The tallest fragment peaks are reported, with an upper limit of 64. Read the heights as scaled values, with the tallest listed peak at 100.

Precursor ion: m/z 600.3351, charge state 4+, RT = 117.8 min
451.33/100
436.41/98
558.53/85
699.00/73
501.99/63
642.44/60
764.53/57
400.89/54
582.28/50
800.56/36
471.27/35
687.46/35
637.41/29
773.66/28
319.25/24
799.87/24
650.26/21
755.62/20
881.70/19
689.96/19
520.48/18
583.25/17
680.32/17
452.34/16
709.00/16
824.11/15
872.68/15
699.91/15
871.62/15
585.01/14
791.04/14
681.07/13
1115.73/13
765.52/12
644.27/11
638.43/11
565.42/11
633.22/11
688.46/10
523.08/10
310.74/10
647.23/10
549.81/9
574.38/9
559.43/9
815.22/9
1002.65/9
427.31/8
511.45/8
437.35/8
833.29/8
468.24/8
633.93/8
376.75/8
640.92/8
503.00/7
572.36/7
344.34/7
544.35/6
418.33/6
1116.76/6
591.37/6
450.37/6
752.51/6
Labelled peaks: {"451.33": "y_1", "637.41": "y_2", "319.25": "y_2++", "752.51": "y_3", "376.75": "y_3++", "520.48": "y_6++", "585.01": "y_7++", "642.44": "y_8++", "699.00": "y_9++", "764.53": "y_10++", "799.87": "y_11++", "574.38": "b_3", "687.46": "b_4", "800.56": "b_5", "400.89": "b_5++", "871.62": "b_6", "436.41": "b_6++", "1002.65": "b_7", "501.99": "b_7++", "1115.73": "b_8", "558.53": "b_8++", "680.32": "b_10++", "709.00": "b_11++", "773.66": "b_12++", "824.11": "b_13++", "881.70": "b_14++", "791.04": "y_11-H2O++", "872.68": "b_14-H2O++", "452.34": "y_1 13C", "638.43": "y_2 13C", "688.46": "b_4 13C", "1116.76": "b_8 13C"}
Shortlist:
1. [TMTpro]-VLGILAMIDEGETDWK[TMTpro], 99%
Calculated mass: 2397.3111 Da; Precursor mass error: +0.1 ppm; Bonds covered: 13 of 15; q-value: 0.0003; From protein: Inorganic pyrophosphatase (PPA1, Q15181); Position in protein: 140-155; Taxon: Homo sapiens; Neutral mass: 2397.311 Da; Order not fixed by the main ion series: V1-G3

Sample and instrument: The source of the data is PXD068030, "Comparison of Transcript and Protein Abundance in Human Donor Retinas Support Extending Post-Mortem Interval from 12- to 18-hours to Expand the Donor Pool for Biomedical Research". This one is from Homo sapiens. Conditions of this sample: material: retina (macular punch inferior to fovea); mixed in multiplex: post-mortem interval 12 h and 18 h, 7 donors; fraction: high pH fraction 32% acetonitrile. Enzyme used for proteolysis: trypsin. For these measurements the instrument was Orbitrap Eclipse and fragmentation was done by CID. Fragments were measured at unit resolution, so match them within 0.5 m/z.